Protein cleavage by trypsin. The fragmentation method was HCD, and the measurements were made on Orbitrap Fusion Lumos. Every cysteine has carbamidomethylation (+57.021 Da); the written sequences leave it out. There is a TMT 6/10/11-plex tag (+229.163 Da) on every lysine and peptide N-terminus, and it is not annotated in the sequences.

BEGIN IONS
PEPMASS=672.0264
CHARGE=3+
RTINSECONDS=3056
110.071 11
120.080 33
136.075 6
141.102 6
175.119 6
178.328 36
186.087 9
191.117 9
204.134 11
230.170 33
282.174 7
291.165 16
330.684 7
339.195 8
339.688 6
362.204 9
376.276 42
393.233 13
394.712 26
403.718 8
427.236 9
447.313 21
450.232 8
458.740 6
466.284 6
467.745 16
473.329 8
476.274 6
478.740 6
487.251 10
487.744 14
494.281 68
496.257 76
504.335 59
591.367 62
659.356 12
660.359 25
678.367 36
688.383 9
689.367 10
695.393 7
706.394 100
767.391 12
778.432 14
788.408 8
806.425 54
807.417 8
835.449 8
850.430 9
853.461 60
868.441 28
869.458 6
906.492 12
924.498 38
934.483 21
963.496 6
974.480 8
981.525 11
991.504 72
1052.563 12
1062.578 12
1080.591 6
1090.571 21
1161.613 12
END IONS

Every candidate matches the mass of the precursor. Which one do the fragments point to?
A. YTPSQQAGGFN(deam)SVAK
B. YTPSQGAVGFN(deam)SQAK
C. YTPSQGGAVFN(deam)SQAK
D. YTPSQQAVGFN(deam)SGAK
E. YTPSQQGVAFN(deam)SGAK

It is E, YTPSQQGVAFN(deam)SGAK. b and y ions that find a matching peak: 8 for A, 11 for B, 9 for C, 14 for D and 17 for E.

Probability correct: 0.99
Fragment assignments:
* 120.080 = imm F
* 136.075 = imm Y
* 186.087 = int(QG)
* 230.170 = tag ion
* 376.276 = y(1)
* 393.233 = b(1)
* 427.236 = y(6)^2
* 447.313 = y(2)
* 466.284 = a(2)
* 476.274 = b(2)-18
* 494.281 = b(2)
* 504.335 = y(3)
* 591.367 = y(4)
* 660.359 = b(4)-18
* 678.367 = b(4)
* 688.383 = y(5)-18
* 689.367 = y(5)-17
* 706.394 = y(5)
* 778.432 = a(5)
* 788.408 = b(5)-18
* 806.425 = b(5)
* 835.449 = y(6)-18
* 853.461 = y(6)
* 906.492 = y(7)-18
* 924.498 = y(7)
* 934.483 = b(6)
* 974.480 = b(7)-17
* 991.504 = b(7)
* 1062.578 = y(9)-18
* 1080.591 = y(9)
* 1090.571 = b(8)
* 1161.613 = b(9)